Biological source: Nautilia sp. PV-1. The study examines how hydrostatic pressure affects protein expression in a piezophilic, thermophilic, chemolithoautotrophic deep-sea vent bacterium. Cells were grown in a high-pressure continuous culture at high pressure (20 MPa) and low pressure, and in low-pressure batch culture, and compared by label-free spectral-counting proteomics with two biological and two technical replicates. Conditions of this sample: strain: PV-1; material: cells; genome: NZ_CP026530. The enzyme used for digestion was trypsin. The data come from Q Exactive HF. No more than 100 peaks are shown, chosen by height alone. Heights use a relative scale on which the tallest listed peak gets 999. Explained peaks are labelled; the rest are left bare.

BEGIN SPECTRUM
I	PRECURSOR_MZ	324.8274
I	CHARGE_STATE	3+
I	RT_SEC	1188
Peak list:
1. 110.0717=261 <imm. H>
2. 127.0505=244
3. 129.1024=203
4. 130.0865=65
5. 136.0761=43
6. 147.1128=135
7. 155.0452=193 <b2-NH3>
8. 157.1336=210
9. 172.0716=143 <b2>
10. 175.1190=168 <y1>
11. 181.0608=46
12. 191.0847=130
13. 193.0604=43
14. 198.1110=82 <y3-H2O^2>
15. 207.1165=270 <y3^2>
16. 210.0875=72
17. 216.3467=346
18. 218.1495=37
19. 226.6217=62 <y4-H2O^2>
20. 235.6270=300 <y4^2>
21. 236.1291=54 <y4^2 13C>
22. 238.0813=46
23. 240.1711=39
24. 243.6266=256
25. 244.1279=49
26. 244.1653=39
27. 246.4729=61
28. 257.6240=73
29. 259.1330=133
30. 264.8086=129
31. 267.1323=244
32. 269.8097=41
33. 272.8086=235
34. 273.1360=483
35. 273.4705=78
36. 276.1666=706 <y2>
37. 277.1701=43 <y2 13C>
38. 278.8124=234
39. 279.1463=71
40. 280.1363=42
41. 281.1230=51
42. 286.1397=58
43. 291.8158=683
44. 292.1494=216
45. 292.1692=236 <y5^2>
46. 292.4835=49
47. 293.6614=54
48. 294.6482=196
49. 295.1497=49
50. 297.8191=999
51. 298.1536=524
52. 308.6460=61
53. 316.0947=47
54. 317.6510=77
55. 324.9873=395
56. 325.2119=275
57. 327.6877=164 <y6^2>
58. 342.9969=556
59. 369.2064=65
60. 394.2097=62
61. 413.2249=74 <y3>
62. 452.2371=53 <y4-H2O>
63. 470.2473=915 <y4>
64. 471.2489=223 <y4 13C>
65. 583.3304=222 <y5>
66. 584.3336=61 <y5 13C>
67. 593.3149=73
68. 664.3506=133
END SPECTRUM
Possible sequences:
  GNM(ox)AIGHTR (prob. 0.99)
Mods: oxidation on M3 | Chemical formula: C38H65N15O13S | Bond coverage: 7 of 8 | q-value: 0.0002 | Protein match: Amidophosphoribosyltransferase (purF, B9L6C7) | Residues: 65-73 | Neutral mass: 971.460 Da | Order not shown by the fragments: G1-N2